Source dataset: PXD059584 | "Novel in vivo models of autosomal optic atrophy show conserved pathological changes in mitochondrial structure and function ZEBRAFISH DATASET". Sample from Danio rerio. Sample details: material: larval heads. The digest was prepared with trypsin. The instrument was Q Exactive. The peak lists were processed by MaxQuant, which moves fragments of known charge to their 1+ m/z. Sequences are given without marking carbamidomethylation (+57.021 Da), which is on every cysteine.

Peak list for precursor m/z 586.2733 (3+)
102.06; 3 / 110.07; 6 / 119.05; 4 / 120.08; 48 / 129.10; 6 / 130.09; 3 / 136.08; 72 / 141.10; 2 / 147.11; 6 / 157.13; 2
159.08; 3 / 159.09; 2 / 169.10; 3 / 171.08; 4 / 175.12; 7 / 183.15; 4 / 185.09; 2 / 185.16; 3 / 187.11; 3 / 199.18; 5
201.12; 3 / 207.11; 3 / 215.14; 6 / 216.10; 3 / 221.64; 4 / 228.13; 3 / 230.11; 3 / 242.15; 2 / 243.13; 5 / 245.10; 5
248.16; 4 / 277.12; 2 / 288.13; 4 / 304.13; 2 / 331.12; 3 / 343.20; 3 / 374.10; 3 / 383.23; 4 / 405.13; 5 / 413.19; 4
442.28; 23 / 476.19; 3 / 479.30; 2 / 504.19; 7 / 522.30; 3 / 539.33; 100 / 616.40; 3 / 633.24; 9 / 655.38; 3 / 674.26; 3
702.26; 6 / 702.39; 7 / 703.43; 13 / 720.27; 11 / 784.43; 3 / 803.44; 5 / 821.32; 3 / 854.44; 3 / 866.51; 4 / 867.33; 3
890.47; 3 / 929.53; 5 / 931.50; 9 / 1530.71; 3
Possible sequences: {"PM[Oxidation]CVESFSTYPPLGR": "likely", "P[Oxidation]MCVESFSTYPPLGR": "long shot"}
Positional isomers that this scan does not fully resolve.
Protein's organism: Danio rerio; Neutral mass: 1755.798 Da
Annotation for the first candidate: 102.06: E immonium, 120.08: F immonium, 136.08: Y immonium, 175.12: y1, 221.64: y4^2, 245.10: b2, 405.13: b3, 442.28: y4, 504.19: b4, 522.30: y5-17, 539.33: y5, 633.24: b5, 702.26: b6-18, 702.39: y6, 720.27: b6, 803.44: y7, 867.33: b7, 890.47: y8